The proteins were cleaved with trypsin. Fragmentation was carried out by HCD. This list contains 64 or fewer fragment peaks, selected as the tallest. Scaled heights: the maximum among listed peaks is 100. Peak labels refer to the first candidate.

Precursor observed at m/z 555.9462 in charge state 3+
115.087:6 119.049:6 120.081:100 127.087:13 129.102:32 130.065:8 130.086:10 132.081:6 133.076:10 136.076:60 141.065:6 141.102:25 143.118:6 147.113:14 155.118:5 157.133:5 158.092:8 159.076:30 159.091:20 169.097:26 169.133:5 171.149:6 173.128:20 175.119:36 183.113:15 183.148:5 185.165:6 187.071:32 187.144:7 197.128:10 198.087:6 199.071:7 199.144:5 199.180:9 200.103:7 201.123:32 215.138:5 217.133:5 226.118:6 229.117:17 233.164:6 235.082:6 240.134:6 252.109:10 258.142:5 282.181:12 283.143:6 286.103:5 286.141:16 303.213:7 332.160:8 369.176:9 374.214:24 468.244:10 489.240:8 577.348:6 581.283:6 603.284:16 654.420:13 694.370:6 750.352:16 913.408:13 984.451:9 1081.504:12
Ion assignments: y1 (175.12); y3 (374.21); y4 (489.24); y5 (603.28); y6 (750.35); y7 (913.41); y8 (984.45); y9 (1081.50); b2 (187.07); b3 (286.14); y1-NH3 (158.09); b5-H2O (468.24); a2 (159.08); a3 (258.14); int PA-CO (141.10); int PA (169.10); int VP-CO (169.13); int VV-CO (171.15); int VT-CO (173.13); int VT-H2O (183.11); int VP (197.13); int VV (199.14); int AQ (200.10); int VT (201.12); int PAY (332.16); imm F (120.08); imm Y (136.08)
Shortlist:
* DAVVTVPAYFNDAQR: high
Explained intensity: 63% | Cleavages seen: 10 of 14 | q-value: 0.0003